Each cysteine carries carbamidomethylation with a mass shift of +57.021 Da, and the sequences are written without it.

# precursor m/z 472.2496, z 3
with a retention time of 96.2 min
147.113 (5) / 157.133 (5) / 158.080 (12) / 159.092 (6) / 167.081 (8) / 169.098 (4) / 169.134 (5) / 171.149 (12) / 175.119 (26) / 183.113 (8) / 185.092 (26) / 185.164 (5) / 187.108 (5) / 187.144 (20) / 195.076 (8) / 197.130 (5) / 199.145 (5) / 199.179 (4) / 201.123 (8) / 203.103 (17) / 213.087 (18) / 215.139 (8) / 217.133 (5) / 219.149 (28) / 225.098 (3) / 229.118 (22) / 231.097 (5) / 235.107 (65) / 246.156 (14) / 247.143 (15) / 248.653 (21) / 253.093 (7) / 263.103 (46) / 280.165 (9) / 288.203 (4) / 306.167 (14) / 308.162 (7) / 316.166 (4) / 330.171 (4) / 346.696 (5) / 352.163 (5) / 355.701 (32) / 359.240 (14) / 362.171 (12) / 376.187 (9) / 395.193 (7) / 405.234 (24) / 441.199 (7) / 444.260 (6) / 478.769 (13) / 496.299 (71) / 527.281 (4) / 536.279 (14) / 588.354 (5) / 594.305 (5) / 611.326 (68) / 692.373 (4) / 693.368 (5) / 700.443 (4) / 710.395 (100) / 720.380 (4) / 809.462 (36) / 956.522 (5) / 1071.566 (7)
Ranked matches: {"ETLDFVVDHLAR": "very strong"}
Modified residues: none; Monoisotopic mass: 1413.7252 Da; Precursor mass error: +1.2 ppm; Intensity explained: 82%; Bond coverage: 10 of 11; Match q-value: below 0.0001; Precursor neutral mass: 1413.727 Da
Ions assigned: 171.149 VV-CO internal, 175.119 y1, 187.144 TL-CO internal, 197.130 TL-H2O internal, 199.145 VV internal, 201.123 LD-CO internal, 203.103 a2, 213.087 b2-H2O, 215.139 TL internal, 219.149 FV-CO internal, 225.098 DH-CO internal, 229.118 LD internal, 231.097 b2, 235.107 DF-CO internal, 246.156 y2, 247.143 FV internal, 248.653 y4++, 253.093 DH internal, 263.103 DF internal, 306.167 y5++, 346.696 y6-H2O++, 352.163 VDH internal, 355.701 y6++, 359.240 y3, 362.171 DFV internal, 376.187 LDF internal, 405.234 y7++, 441.199 b4-H2O, 478.769 y8++, 496.299 y4, 527.281 y9-H2O++, 536.279 y9++, 611.326 y5, 693.368 y6-NH3, 710.395 y6, 809.462 y7, 956.522 y8, 1071.566 y9

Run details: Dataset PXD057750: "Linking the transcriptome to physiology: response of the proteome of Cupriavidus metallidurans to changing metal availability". This one is from Cupriavidus metallidurans CH34. Experimental condition: medium: Tris-buffered mineral salt medium with sodium gluconate. For digestion, trypsin was used. The fragmentation method was HCD, and the measurements were made on Orbitrap Exploris 480.